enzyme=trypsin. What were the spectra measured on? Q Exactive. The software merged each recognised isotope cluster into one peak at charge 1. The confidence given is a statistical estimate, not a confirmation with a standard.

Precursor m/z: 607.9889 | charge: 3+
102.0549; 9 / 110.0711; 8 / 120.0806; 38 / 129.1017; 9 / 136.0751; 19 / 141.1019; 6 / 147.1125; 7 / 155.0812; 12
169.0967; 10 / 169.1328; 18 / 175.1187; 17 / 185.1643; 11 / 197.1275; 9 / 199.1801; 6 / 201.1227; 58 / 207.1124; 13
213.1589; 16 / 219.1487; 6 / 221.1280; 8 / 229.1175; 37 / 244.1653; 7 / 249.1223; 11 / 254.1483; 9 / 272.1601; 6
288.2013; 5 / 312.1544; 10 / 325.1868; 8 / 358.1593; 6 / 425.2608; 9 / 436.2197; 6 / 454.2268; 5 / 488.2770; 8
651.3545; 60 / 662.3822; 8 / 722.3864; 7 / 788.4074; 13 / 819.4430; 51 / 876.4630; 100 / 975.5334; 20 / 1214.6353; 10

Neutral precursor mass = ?
The neutral mass is 1820.945 Da, from (m/z − 1.00728) × 3.

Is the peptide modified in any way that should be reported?
Nope.

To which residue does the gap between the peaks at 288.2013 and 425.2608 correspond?
That is a gap of 137.0595, so it matches histidine (H) (residue mass 137.0589).

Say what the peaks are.
* 175.12 = y1
* 288.20 = y2
* 425.26 = y3
* 651.35 = y5
* 722.39 = y6
* 819.44 = y7
* 876.46 = y8
* 975.53 = y9
* 229.12 = b2
* 358.16 = b3
* 788.41 = y15-H2O++
* 201.12 = a2
* 141.10 = int PA-CO
* 155.08 = int GP
* 169.10 = int PA
* 221.13 = int TF-CO
* 249.12 = int TF
* 254.15 = int VGP
* 272.16 = int GLT
* 325.19 = int VGPA
* 102.05 = imm. E
* 110.07 = imm. H
* 120.08 = imm. F

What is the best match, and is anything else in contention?
* VEEAGLTFVGPAPEHIR: firm, 99%

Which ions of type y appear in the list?
y1, y2, y3, y5, y6, y7, y8 and y9.